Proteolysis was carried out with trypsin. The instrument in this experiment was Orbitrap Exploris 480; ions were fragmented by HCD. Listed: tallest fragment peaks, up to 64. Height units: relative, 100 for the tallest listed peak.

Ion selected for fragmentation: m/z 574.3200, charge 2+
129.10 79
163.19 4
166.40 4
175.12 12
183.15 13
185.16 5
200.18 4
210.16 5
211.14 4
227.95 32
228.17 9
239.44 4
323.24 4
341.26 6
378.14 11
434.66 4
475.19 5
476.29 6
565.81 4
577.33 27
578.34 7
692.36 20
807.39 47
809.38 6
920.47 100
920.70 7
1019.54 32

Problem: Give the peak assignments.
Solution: 920.47: y8, 807.39: y7, 1019.54: y9, 577.33: y5, 692.36: y6, 175.12: y1, 228.17: b2, 341.26: b3, 476.29: y4, 210.16: b2-H2O, 565.81: precursor-NH3^2, 200.18: a2, 211.14: b2-NH3, 323.24: b3-H2O

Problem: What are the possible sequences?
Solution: KVIDDTSITR
Certainty: near certain, 99%

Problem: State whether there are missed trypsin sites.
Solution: Yes, 1; the enzyme did not cut after K1.

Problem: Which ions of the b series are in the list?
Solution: b2 and b3.

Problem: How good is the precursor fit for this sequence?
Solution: The error is +0.9 ppm relative to the theoretical m/z of 574.3195.